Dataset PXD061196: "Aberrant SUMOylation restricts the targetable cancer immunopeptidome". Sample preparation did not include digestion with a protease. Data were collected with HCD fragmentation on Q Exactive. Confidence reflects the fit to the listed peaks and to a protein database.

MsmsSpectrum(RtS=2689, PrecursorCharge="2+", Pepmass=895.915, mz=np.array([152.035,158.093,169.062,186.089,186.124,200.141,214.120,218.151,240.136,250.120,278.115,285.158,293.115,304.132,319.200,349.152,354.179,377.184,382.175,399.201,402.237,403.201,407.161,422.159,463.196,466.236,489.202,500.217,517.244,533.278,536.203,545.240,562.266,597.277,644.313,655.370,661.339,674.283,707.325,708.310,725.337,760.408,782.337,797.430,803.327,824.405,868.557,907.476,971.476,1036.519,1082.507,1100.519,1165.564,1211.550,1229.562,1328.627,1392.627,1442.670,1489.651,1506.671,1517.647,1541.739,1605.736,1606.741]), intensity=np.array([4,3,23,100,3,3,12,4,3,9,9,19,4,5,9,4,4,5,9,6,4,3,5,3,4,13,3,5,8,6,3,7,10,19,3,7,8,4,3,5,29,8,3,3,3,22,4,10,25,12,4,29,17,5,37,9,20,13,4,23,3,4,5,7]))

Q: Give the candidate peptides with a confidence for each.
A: GQVNYEEFVQMM(ox)TAK
Match confidence: high, 95%
Runners-up: -

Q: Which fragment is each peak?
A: 158.093 a2+, 169.062 b2-NH3+, 186.089 b2+, 186.124 int. VN-CO, 200.141 y2-H2O+, 214.120 int. VN, 218.151 y2+, 250.120 int. NY-CO, 278.115 int. NY, 285.158 b3+, 293.115 int. YE, 319.200 y3+, 377.184 int. VNY, 382.175 b4-NH3+, 399.201 b4+, 402.237 y4-CH4SO+, 407.161 int. NYE, 422.159 int. YEE, 466.236 y4+, 533.278 y5-CH4SO+, 536.203 int. NYEE, 545.240 b5-NH3+, 562.266 b5+, 597.277 y5+, 661.339 y6-CH4SO+, 674.283 b6-NH3+, 707.325 y6-H2O+, 708.310 y6-NH3+, 725.337 y6+, 760.408 y7-CH4SO+, 803.327 b7-NH3+, 824.405 y7+, 907.476 y8-CH4SO+, 971.476 y8+, 1036.519 y9-CH4SO+, 1082.507 y9-H2O+, 1100.519 y9+, 1165.564 y10-CH4SO+, 1211.550 y10-H2O+, 1229.562 y10+, 1328.627 y11-CH4SO+, 1392.627 y11+, 1442.670 y12-CH4SO+, 1489.651 y12-NH3+, 1506.671 y12+, 1541.739 y13-CH4SO+, 1605.736 y13+, 1606.741 y13+ M+1

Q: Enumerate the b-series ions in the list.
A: b2, b3, b4 and b5.

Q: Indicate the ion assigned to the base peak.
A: m/z 186.089, ion b2+, the first 2 residues (GQ), charge 1+.

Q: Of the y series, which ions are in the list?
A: y2, y3, y4, y5, y6, y7, y8, y9, y10, y11, y12 and y13.